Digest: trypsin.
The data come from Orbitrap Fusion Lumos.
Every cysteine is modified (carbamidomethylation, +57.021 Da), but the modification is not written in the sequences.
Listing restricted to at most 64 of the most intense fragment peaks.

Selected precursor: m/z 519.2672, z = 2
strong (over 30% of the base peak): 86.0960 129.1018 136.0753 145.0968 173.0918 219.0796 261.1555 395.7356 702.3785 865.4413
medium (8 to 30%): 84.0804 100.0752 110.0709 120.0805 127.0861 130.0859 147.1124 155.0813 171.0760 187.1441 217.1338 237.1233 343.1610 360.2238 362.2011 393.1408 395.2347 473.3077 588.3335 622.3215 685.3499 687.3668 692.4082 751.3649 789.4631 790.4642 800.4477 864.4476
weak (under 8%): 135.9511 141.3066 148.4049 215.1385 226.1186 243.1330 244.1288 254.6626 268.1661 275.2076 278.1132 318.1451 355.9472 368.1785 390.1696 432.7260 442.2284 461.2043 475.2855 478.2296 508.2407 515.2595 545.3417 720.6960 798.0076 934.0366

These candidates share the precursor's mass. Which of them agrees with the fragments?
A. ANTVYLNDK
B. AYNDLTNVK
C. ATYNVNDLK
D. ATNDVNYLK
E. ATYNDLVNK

Candidate E.

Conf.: 99%
Fragment ions: Y immonium 136.08 | a2 145.10 | y7 865.44 | b2 173.09 | y6 702.38 | y1-H2O 129.10 | y2 261.16 | L/I immonium 86.10 | y3 360.22 | y1 147.11 | y5 588.33 | y4 473.31 | internal NDL 343.16 | internal YND 393.14 | K-NH3 immonium 84.08 | y6-NH3 685.35 | y1-NH3 130.09 | b2-H2O 155.08 | internal NDLV 442.23 | internal YN 278.11 | b3-H2O 318.15 | y2-NH3 244.13
Another precursor seems to contribute: ATLEM(ox)LGSAK [z=2] - y4 362.20 | y5 475.29 | y6 622.32 | y7 751.36 | y8 864.45